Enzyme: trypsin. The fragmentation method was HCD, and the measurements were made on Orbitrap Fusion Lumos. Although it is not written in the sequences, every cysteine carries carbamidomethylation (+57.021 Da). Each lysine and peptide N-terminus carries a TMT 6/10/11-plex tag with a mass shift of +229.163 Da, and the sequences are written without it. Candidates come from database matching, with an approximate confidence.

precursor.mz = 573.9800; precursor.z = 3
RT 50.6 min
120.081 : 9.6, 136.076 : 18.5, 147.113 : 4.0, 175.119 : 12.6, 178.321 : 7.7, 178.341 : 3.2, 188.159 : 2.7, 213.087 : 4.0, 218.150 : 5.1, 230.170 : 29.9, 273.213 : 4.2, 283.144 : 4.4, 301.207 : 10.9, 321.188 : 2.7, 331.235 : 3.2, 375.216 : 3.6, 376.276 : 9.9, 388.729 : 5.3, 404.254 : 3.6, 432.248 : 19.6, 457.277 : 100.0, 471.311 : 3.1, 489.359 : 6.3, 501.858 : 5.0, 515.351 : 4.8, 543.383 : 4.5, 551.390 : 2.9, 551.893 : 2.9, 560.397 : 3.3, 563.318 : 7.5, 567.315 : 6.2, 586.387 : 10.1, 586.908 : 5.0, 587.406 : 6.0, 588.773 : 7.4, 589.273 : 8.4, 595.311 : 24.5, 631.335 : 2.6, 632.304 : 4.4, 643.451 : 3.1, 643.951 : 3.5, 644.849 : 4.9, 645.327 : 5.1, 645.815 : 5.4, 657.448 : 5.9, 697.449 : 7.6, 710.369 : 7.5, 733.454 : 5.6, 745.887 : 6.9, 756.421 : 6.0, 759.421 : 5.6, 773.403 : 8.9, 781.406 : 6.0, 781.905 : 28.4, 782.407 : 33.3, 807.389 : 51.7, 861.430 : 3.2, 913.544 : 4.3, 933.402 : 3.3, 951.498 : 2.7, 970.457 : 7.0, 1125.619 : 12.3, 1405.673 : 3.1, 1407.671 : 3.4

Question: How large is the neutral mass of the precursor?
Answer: Neutral mass = 3 × (m/z − 1.00728) = 1718.918 Da.

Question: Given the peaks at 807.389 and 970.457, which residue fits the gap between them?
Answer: It works out to 163.068, which fits tyrosine (Y) (residue mass 163.063).

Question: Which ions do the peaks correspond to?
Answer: 457.277 [y5++] | 807.389 [b5] | 230.170 [cleaved tag] | 595.311 [b3] | 432.248 [b2] | 136.076 [imm. Y] | 175.119 [y1] | 1125.619 [y7] | 301.207 [b1] | 586.387 [y3-NH3] | 120.081 [imm. F] | 563.318 [y7++] | 710.369 [y9++] | 970.457 [b6] | 567.315 [a3] | 733.454 [y4-NH3] | 644.849 [y8++] | 515.351 [y2-NH3] | 913.544 [y5] | 273.213 [a1] | 213.087 [int PD] | 404.254 [a2]

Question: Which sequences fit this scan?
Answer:
#1 AMYPDYFAKR [99%]

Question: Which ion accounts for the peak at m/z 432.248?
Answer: m/z 432.248 is b2: the first 2 residues (AM), charge 1+.

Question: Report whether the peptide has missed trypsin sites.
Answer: 1 found, after K9.

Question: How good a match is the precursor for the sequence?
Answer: Calculation gives m/z 573.9813, hence an error of -2.2 ppm.

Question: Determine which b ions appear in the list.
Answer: b1, b2, b3, b5 and b6.